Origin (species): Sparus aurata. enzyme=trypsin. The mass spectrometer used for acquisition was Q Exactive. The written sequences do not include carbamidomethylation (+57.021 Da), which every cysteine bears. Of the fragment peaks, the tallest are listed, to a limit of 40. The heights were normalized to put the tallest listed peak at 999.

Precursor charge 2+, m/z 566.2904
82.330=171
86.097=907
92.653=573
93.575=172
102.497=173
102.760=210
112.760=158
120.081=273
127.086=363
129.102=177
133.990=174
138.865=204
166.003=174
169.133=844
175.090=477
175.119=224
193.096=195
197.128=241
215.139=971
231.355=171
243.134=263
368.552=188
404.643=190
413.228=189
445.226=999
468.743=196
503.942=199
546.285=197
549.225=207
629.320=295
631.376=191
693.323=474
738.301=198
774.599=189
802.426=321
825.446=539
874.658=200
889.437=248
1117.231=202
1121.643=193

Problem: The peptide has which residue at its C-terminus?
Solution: Residue: arginine (R).

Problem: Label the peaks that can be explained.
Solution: imm L/I = 86.097, y1 = 175.119, a2 = 215.139, b2 = 243.134, y7-64^2 = 413.228, y7^2 = 445.226, y4 = 546.285, y5-64 = 629.320, y5 = 693.323, y7-64 = 825.446, y7 = 889.437

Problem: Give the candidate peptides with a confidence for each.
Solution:
1. LEPVM(+15.99)EELR (95%)

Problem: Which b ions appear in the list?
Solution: b2.